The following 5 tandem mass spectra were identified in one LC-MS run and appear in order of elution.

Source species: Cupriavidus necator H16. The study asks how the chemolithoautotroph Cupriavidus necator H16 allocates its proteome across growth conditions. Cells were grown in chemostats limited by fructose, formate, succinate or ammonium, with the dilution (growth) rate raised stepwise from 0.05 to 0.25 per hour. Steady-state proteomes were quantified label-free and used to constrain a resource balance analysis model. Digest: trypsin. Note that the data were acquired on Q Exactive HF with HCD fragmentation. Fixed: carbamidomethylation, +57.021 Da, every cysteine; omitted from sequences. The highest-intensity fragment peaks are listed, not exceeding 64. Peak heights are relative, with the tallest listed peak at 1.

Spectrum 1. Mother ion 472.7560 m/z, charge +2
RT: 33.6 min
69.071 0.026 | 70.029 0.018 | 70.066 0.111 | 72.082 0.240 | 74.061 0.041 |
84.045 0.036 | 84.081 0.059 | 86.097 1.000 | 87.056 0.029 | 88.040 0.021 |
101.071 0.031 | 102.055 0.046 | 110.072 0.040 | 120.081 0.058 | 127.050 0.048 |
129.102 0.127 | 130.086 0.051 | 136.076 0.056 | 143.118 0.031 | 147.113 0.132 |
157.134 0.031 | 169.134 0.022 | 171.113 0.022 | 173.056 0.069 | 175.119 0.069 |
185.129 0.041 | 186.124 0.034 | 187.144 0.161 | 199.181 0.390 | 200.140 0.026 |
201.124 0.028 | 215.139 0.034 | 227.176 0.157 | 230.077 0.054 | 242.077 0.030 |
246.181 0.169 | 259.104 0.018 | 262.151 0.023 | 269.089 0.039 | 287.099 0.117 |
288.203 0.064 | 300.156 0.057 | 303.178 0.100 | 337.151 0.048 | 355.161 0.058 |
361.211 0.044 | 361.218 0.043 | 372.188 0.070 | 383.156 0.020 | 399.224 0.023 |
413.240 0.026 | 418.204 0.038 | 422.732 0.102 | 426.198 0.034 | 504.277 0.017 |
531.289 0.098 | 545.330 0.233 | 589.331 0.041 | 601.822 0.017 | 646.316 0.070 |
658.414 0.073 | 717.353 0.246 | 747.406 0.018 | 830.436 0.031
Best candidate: GN(deam)NIALDVK (firm)
Chemical formula: C40H69N11O15 | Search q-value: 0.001 | Neutral mass: 943.497 Da
Peak annotations:
69.071 0.026 <?> | 70.029 0.018 <?> | 70.066 0.111 <?> | 72.082 0.240 <immonium V> | 74.061 0.041 <?> |
84.045 0.036 <?> | 84.081 0.059 <immonium K-NH3> | 86.097 1.000 <immonium L/I> | 87.056 0.029 <immonium N> | 88.040 0.021 <immonium D> |
101.071 0.031 <?> | 102.055 0.046 <?> | 110.072 0.040 <?> | 120.081 0.058 <?> | 127.050 0.048 <?> |
129.102 0.127 <y1-H2O+> | 130.086 0.051 <y1-NH3+> | 136.076 0.056 <?> | 143.118 0.031 <?> | 147.113 0.132 <y1+> |
157.134 0.031 <internal IA-CO> | 169.134 0.022 <?> | 171.113 0.022 <?> | 173.056 0.069 <b2+> | 175.119 0.069 <?> |
185.129 0.041 <internal IA> | 186.124 0.034 <?> | 187.144 0.161 <?> | 199.181 0.390 <?> | 200.140 0.026 <?> |
201.124 0.028 <?> | 215.139 0.034 <?> | 227.176 0.157 <?> | 230.077 0.054 <internal N(deam)N> | 242.077 0.030 <?> |
246.181 0.169 <y2+> | 259.104 0.018 <a3+> | 262.151 0.023 <?> | 269.089 0.039 <b3-H2O+> | 287.099 0.117 <b3+> |
288.203 0.064 <?> | 300.156 0.057 <internal ALD> | 303.178 0.100 <?> | 337.151 0.048 <?> | 355.161 0.058 <?> |
361.211 0.044 <y3+> | 361.218 0.043 <?> | 372.188 0.070 <?> | 383.156 0.020 <b4-NH3+> | 399.224 0.023 <internal ALDV> |
413.240 0.026 <internal IALD> | 418.204 0.038 <?> | 422.732 0.102 <?> | 426.198 0.034 <?> | 504.277 0.017 <?> |
531.289 0.098 <?> | 545.330 0.233 <y5+> | 589.331 0.041 <?> | 601.822 0.017 <?> | 646.316 0.070 <?> |
658.414 0.073 <y6+> | 717.353 0.246 <?> | 747.406 0.018 <?> | 830.436 0.031 <?>

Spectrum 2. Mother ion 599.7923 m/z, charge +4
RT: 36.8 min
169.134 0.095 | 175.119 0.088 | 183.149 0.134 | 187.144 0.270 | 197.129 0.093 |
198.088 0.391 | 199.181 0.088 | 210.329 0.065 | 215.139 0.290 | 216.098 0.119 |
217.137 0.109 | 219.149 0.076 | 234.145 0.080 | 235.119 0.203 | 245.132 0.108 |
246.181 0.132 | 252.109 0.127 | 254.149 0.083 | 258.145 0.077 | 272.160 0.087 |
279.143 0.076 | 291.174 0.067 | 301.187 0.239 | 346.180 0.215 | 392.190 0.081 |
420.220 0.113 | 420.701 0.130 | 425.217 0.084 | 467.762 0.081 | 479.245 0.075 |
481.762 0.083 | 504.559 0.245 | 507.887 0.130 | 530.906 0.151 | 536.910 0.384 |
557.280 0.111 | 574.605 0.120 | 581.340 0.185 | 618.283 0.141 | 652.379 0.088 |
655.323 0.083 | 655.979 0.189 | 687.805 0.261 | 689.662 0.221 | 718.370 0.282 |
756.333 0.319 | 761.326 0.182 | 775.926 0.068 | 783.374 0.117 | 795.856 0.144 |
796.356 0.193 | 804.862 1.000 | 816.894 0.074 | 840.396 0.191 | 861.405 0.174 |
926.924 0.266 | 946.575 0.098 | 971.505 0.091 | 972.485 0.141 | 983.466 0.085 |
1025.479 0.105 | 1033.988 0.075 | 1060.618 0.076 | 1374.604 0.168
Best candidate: ASGLTLMLPHGYEGQGPEHSSAR with an M+1 precursor (firm)
Chemical formula: C102H159N31O34S | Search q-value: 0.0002 | Neutral mass: 2395.140 Da (M+1 peak)
Peak annotations:
169.134 0.095 <?> | 175.119 0.088 <y1+> | 183.149 0.134 <?> | 187.144 0.270 <internal LT-CO> | 197.129 0.093 <internal LT-H2O> |
198.088 0.391 <b3-H2O+> | 199.181 0.088 <?> | 210.329 0.065 <?> | 215.139 0.290 <internal LT> | 216.098 0.119 <b3+> |
217.137 0.109 <internal LM-CO> | 219.149 0.076 <?> | 234.145 0.080 <?> | 235.119 0.203 <internal PH> | 245.132 0.108 <internal LM> |
246.181 0.132 <?> | 252.109 0.127 <?> | 254.149 0.083 <internal GLT-H2O> | 258.145 0.077 <internal SGL> | 272.160 0.087 <internal GLT> |
279.143 0.076 <y5++> | 291.174 0.067 <?> | 301.187 0.239 <?> | 346.180 0.215 <internal TLM> | 392.190 0.081 <y7++> |
420.220 0.113 <y4+> | 420.701 0.130 <y8++> | 425.217 0.084 <?> | 467.762 0.081 <?> | 479.245 0.075 <internal MLPH> |
481.762 0.083 <?> | 504.559 0.245 <y14+++> | 507.887 0.130 <?> | 530.906 0.151 <?> | 536.910 0.384 <y15+++> |
557.280 0.111 <y5+> | 574.605 0.120 <y16+++> | 581.340 0.185 <?> | 618.283 0.141 <y17+++> | 652.379 0.088 <?> |
655.323 0.083 <?> | 655.979 0.189 <y18+++> | 687.805 0.261 <y13++> | 689.662 0.221 <y19+++> | 718.370 0.282 <?> |
756.333 0.319 <y14++> | 761.326 0.182 <?> | 775.926 0.068 <?> | 783.374 0.117 <y7+> | 795.856 0.144 <y15-H2O++> |
796.356 0.193 <y15-NH3++> | 804.862 1.000 <y15++> | 816.894 0.074 <?> | 840.396 0.191 <y8+> | 861.405 0.174 <y16++> |
926.924 0.266 <y17++> | 946.575 0.098 <?> | 971.505 0.091 <?> | 972.485 0.141 <?> | 983.466 0.085 <y18++> |
1025.479 0.105 <y10+> | 1033.988 0.075 <y19++> | 1060.618 0.076 <?> | 1374.604 0.168 <y13+>

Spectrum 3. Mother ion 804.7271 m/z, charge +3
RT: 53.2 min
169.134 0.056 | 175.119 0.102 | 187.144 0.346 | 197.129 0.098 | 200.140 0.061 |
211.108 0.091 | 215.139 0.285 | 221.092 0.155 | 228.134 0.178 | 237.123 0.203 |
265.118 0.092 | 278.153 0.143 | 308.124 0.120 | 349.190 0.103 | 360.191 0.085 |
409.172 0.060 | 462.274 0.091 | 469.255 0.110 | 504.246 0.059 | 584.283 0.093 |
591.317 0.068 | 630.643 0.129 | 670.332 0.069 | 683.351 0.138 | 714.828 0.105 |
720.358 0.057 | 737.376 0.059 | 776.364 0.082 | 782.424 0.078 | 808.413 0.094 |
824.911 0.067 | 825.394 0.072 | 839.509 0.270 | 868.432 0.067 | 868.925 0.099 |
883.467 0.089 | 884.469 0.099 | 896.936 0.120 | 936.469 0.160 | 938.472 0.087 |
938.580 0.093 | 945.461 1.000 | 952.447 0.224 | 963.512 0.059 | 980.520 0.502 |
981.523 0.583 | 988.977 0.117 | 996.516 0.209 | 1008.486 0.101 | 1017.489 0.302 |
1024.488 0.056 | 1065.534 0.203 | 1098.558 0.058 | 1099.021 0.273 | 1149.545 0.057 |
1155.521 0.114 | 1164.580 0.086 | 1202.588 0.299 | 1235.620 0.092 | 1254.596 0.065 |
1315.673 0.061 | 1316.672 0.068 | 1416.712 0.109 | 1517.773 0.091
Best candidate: LTYGSPGSMTTLHLTMEELAMK with an M+1 precursor (firm)
Chemical formula: C104H171N25O34S3 | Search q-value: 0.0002 | Neutral mass: 2411.159 Da (M+1 peak)
Peak annotations:
169.134 0.056 <?> | 175.119 0.102 <?> | 187.144 0.346 <a2+> | 197.129 0.098 <b2-H2O+> | 200.140 0.061 <?> |
211.108 0.091 <?> | 215.139 0.285 <b2+> | 221.092 0.155 <internal YG> | 228.134 0.178 <?> | 237.123 0.203 <internal TY-CO> |
265.118 0.092 <internal TY> | 278.153 0.143 <y2+> | 308.124 0.120 <internal YGS> | 349.190 0.103 <y3+> | 360.191 0.085 <b3-H2O+> |
409.172 0.060 <internal TYGS> | 462.274 0.091 <y4+> | 469.255 0.110 <?> | 504.246 0.059 <b5-H2O+> | 584.283 0.093 <?> |
591.317 0.068 <y5+> | 630.643 0.129 <?> | 670.332 0.069 <?> | 683.351 0.138 <?> | 714.828 0.105 <?> |
720.358 0.057 <y6+> | 737.376 0.059 <?> | 776.364 0.082 <?> | 782.424 0.078 <?> | 808.413 0.094 <?> |
824.911 0.067 <y14++> | 825.394 0.072 <?> | 839.509 0.270 <?> | 868.432 0.067 <y15++> | 868.925 0.099 <?> |
883.467 0.089 <?> | 884.469 0.099 <?> | 896.936 0.120 <y16++> | 936.469 0.160 <?> | 938.472 0.087 <?> |
938.580 0.093 <?> | 945.461 1.000 <y17++> | 952.447 0.224 <y8+> | 963.512 0.059 <?> | 980.520 0.502 <?> |
981.523 0.583 <?> | 988.977 0.117 <y18++> | 996.516 0.209 <?> | 1008.486 0.101 <y19-H2O++> | 1017.489 0.302 <y19++> |
1024.488 0.056 <?> | 1065.534 0.203 <y9+> | 1098.558 0.058 <?> | 1099.021 0.273 <y20++> | 1149.545 0.057 <y21++> |
1155.521 0.114 <?> | 1164.580 0.086 <?> | 1202.588 0.299 <y10+> | 1235.620 0.092 <?> | 1254.596 0.065 <?> |
1315.673 0.061 <y11+> | 1316.672 0.068 <y11+ isotope> | 1416.712 0.109 <y12+> | 1517.773 0.091 <y13+>

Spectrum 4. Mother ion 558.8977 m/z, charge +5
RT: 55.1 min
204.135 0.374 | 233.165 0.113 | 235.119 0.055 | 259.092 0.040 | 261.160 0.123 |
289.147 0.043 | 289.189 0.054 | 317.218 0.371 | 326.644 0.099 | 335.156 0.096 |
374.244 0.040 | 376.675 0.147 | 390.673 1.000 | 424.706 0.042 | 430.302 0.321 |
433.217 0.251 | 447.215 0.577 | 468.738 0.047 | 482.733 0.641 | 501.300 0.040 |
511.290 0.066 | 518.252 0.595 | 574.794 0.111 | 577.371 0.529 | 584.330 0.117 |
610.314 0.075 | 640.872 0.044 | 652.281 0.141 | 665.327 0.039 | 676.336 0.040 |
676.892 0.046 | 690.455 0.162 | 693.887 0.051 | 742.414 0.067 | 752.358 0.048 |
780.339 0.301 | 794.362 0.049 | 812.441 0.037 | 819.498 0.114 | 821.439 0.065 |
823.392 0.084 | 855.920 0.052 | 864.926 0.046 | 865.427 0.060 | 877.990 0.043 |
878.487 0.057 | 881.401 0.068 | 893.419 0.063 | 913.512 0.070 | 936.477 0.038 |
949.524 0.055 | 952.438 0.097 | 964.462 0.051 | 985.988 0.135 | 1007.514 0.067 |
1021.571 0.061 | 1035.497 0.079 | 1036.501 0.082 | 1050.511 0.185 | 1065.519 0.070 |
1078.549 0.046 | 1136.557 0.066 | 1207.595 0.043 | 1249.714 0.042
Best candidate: RDHGADQIAALASPHSTLEELFLLGK with an M+1 precursor (firm)
Chemical formula: C123H197N35O39 | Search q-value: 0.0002 | Neutral mass: 2789.452 Da (M+1 peak)
Peak annotations:
204.135 0.374 <y2+> | 233.165 0.113 <internal LF-CO> | 235.119 0.055 <internal PH> | 259.092 0.040 <internal EE> | 261.160 0.123 <internal LF> |
289.147 0.043 <?> | 289.189 0.054 <y5++> | 317.218 0.371 <y3+> | 326.644 0.099 <b6++> | 335.156 0.096 <?> |
374.244 0.040 <internal LFL> | 376.675 0.147 <?> | 390.673 1.000 <b7++> | 424.706 0.042 <?> | 430.302 0.321 <y4+> |
433.217 0.251 <?> | 447.215 0.577 <b8++> | 468.738 0.047 <?> | 482.733 0.641 <b9++> | 501.300 0.040 <?> |
511.290 0.066 <?> | 518.252 0.595 <b10++> | 574.794 0.111 <b11++> | 577.371 0.529 <y5+> | 584.330 0.117 <?> |
610.314 0.075 <b12++> | 640.872 0.044 <?> | 652.281 0.141 <b6+> | 665.327 0.039 <internal PHSTLE> | 676.336 0.040 <?> |
676.892 0.046 <?> | 690.455 0.162 <y6+> | 693.887 0.051 <y12++> | 742.414 0.067 <y13++> | 752.358 0.048 <?> |
780.339 0.301 <b7+> | 794.362 0.049 <?> | 812.441 0.037 <y15-H2O++> | 819.498 0.114 <y7+> | 821.439 0.065 <y15++> |
823.392 0.084 <?> | 855.920 0.052 <b17-H2O++> | 864.926 0.046 <b17++> | 865.427 0.060 <a8+> | 877.990 0.043 <y16++> |
878.487 0.057 <y16++ isotope> | 881.401 0.068 <?> | 893.419 0.063 <b8+> | 913.512 0.070 <y17++> | 936.477 0.038 <?> |
949.524 0.055 <?> | 952.438 0.097 <?> | 964.462 0.051 <b9+> | 985.988 0.135 <b19++> | 1007.514 0.067 <?> |
1021.571 0.061 <?> | 1035.497 0.079 <b10+> | 1036.501 0.082 <b10+ isotope> | 1050.511 0.185 <b20++> | 1065.519 0.070 <?> |
1078.549 0.046 <?> | 1136.557 0.066 <?> | 1207.595 0.043 <?> | 1249.714 0.042 <y11+>

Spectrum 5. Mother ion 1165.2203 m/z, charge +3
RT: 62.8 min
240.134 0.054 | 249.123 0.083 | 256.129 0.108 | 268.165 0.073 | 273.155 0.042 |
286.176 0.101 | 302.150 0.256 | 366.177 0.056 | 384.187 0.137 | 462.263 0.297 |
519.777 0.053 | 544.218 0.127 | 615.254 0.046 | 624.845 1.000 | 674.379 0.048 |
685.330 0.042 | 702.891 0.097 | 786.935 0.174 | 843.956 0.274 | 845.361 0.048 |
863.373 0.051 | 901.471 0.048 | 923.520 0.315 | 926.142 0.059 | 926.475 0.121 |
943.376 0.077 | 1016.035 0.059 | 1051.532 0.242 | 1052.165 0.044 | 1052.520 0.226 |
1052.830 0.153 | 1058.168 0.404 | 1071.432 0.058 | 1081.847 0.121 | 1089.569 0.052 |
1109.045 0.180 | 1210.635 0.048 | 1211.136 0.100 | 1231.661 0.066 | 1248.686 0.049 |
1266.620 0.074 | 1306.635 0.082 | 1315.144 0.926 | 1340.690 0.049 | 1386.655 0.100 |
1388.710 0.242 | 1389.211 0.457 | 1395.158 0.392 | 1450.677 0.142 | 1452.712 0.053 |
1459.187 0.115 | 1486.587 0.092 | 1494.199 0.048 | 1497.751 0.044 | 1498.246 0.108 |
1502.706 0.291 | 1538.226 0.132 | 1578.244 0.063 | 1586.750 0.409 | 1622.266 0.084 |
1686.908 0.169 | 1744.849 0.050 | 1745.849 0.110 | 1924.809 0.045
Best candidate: FTAPASQCPSIDDNWDNPAGVPIDAFIFGGRR with an M+2 precursor (firm)
Chemical formula: C155H227N43O48S | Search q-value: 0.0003 | Neutral mass: 3492.639 Da (M+2 peak)
Peak annotations:
240.134 0.054 <internal APA> | 249.123 0.083 <b2+> | 256.129 0.108 <internal PAS> | 268.165 0.073 <?> | 273.155 0.042 <?> |
286.176 0.101 <?> | 302.150 0.256 <b3-H2O+> | 366.177 0.056 <?> | 384.187 0.137 <internal PASQ> | 462.263 0.297 <y8++> |
519.777 0.053 <y9++> | 544.218 0.127 <internal PASQC> | 615.254 0.046 <?> | 624.845 1.000 <y11++> | 674.379 0.048 <y12++> |
685.330 0.042 <b7-H2O+> | 702.891 0.097 <y13++> | 786.935 0.174 <y15++> | 843.956 0.274 <y16++> | 845.361 0.048 <b8-H2O+> |
863.373 0.051 <b8+> | 901.471 0.048 <y17++> | 923.520 0.315 <y8+> | 926.142 0.059 <?> | 926.475 0.121 <?> |
943.376 0.077 <?> | 1016.035 0.059 <?> | 1051.532 0.242 <y19++> | 1052.165 0.044 <?> | 1052.520 0.226 <?> |
1052.830 0.153 <?> | 1058.168 0.404 <y29+++> | 1071.432 0.058 <?> | 1081.847 0.121 <y30+++> | 1089.569 0.052 <?> |
1109.045 0.180 <y20++> | 1210.635 0.048 <?> | 1211.136 0.100 <?> | 1231.661 0.066 <y11-NH3+> | 1248.686 0.049 <y11+> |
1266.620 0.074 <y23++> | 1306.635 0.082 <y24-NH3++> | 1315.144 0.926 <y24++> | 1340.690 0.049 <?> | 1386.655 0.100 <y25-NH3++> |
1388.710 0.242 <?> | 1389.211 0.457 <?> | 1395.158 0.392 <y25++> | 1450.677 0.142 <y26-NH3++> | 1452.712 0.053 <?> |
1459.187 0.115 <y26++> | 1486.587 0.092 <?> | 1494.199 0.048 <y27-NH3++> | 1497.751 0.044 <?> | 1498.246 0.108 <?> |
1502.706 0.291 <y27++> | 1538.226 0.132 <y28++> | 1578.244 0.063 <y29-NH3++> | 1586.750 0.409 <y29++> | 1622.266 0.084 <y30++> |
1686.908 0.169 <y16+> | 1744.849 0.050 <?> | 1745.849 0.110 <?> | 1924.809 0.045 <?>